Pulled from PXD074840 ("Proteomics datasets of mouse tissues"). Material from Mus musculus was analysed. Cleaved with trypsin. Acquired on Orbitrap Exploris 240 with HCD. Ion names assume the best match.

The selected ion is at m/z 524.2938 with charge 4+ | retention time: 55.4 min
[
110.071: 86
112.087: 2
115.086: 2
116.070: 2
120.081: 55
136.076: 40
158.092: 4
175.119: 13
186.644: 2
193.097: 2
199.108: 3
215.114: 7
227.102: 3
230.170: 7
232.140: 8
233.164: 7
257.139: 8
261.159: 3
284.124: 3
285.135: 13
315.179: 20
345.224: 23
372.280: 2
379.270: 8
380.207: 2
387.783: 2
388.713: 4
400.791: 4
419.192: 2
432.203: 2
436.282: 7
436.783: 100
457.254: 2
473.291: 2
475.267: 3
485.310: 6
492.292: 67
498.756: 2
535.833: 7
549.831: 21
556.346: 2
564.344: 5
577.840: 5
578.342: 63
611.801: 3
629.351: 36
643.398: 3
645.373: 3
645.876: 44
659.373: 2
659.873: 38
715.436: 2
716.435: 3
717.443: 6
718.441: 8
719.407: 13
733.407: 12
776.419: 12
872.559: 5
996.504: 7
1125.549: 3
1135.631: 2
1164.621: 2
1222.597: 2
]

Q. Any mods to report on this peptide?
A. Yes. Modification list: a TMT 6/10/11-plex tag on the N-terminus and a TMT 6/10/11-plex tag on K3.

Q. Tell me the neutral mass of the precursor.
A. Evaluating 4 × (m/z − 1.00728) gives 2093.146 Da.

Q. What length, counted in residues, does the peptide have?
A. The peptide has 14 residues.

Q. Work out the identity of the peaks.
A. [(436.78, "b4^2+"), (110.07, "Imm-H"), (492.29, "y4"), (578.34, "b7^2+"), (120.08, "Imm-F"), (136.08, "Imm-Y"), (659.87, "b8^2+"), (629.35, "y5"), (345.22, "y3"), (549.83, "b6^2+"), (315.18, "y5^2+"), (285.14, "internal-FH"), (175.12, "y1"), (776.42, "y6"), (733.41, "b9^2+"), (232.14, "y2"), (257.14, "internal-FH-CO"), (379.27, "b3^2+"), (230.17, "cleaved tag"), (233.16, "internal-FI-CO"), (215.11, "y2-NH3"), (996.50, "y8"), (485.31, "b5^2+"), (872.56, "b4"), (388.71, "y6^2+"), (158.09, "y1-NH3"), (1125.55, "y9"), (611.80, "y10^2+"), (284.12, "internal-PEG"), (199.11, "internal-PE-CO"), (227.10, "internal-PE"), (475.27, "y4-NH3"), (261.16, "internal-FI"), (432.20, "internal-FHF"), (112.09, "Imm-R-NH3"), (498.76, "y8^2+"), (1222.60, "y10"), (372.28, "a2"), (473.29, "internal-K[+229.1629]D")]

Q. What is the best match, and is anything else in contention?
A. [+229.1629]-GIK[+229.1629]DPEGYFHFIGR [0.99]

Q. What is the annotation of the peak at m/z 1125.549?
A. m/z: 1125.549 | Ion: y9 | Description: the last 9 residues (EGYFHFIGR), charge 1+

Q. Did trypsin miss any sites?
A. Yes, 1: after K3.

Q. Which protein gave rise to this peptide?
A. Acyl-coenzyme A synthetase ACSM2, mitochondrial (Acsm2, Q8K0L3), residues 449 to 462.